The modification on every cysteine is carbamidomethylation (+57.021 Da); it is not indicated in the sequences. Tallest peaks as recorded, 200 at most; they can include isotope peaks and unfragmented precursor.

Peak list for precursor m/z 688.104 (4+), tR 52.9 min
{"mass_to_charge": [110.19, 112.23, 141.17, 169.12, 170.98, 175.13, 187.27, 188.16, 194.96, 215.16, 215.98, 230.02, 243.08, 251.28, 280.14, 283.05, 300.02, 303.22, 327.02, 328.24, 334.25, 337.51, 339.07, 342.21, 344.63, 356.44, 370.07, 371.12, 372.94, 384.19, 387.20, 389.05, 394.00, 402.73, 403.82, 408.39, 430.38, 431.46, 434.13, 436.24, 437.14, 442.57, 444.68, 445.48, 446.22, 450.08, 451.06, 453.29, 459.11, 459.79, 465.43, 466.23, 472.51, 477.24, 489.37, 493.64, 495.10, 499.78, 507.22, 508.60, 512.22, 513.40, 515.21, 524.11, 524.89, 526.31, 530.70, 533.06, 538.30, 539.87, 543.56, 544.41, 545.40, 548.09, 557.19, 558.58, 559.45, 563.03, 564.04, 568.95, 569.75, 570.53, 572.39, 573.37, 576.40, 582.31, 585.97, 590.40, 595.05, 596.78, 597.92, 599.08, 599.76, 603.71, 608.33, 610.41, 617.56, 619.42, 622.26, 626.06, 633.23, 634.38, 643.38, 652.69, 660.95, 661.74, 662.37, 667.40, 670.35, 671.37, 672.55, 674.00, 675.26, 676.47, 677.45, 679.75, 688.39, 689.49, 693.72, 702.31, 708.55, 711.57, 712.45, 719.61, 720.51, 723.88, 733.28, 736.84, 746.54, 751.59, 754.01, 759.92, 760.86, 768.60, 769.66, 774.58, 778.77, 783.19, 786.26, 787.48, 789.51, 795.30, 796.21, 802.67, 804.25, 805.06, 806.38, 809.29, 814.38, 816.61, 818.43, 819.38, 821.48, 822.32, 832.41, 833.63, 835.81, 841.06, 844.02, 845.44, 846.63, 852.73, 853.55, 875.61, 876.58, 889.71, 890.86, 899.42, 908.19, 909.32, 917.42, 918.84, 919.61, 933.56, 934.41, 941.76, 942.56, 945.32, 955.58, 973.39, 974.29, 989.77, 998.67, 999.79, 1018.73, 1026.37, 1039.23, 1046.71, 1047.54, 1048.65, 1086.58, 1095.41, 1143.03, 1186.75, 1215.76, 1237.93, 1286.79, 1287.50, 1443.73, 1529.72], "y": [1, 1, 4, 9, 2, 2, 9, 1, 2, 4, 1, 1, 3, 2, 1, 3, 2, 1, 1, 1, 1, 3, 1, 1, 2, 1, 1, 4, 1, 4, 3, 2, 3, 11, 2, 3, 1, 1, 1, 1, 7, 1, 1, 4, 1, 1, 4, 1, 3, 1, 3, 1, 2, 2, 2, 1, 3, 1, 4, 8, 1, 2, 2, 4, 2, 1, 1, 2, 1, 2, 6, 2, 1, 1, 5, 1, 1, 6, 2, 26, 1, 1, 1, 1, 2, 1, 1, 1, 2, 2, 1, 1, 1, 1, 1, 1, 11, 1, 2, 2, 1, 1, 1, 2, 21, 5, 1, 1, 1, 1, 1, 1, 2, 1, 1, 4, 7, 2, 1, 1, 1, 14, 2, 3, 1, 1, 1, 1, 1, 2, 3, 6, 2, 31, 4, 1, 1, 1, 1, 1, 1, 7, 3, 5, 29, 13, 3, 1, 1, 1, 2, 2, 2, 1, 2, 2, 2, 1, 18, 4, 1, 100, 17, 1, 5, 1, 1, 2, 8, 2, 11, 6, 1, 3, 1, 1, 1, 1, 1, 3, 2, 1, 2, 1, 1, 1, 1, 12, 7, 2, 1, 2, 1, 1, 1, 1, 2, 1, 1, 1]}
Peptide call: TLIHPNQLEPANTSFAPTEEEVRR
Confidence: 0.99
Mods: none
Formula: C119H189N35O40
Calculated monoisotopic mass: 2748.3831 Da
Bonds covered: 8 of 23
Order taken from the database: T1-L2, I3-H4, P5-Q7, L8-E9, P10-A11, F15-R24
Peak annotations: y15²⁺ (852.73), y13²⁺ (768.60), y14²⁺ or b7 (804.25), y15³⁺ (568.95), y11²⁺ (660.95), y12²⁺ (711.57), b9 (1046.71), y10²⁺ (617.56), b8 or y16²⁺ (917.42), b7²⁺ (402.73), a2 (187.27), y16-H2O²⁺ or b17-NH3²⁺ (908.19), b9 M+1 (1047.54), b2 (215.16), b4 (465.43)

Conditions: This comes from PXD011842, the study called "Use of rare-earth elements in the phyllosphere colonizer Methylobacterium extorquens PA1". The origin of the sample is Methylorubrum extorquens PA1. Sample details: strain: PA1; material: bacterial cells. Cleavage enzyme: trypsin. Peptides were fragmented with HCD and the spectra were recorded on Orbitrap Fusion. MS2 resolution: low (0.5 m/z tolerance).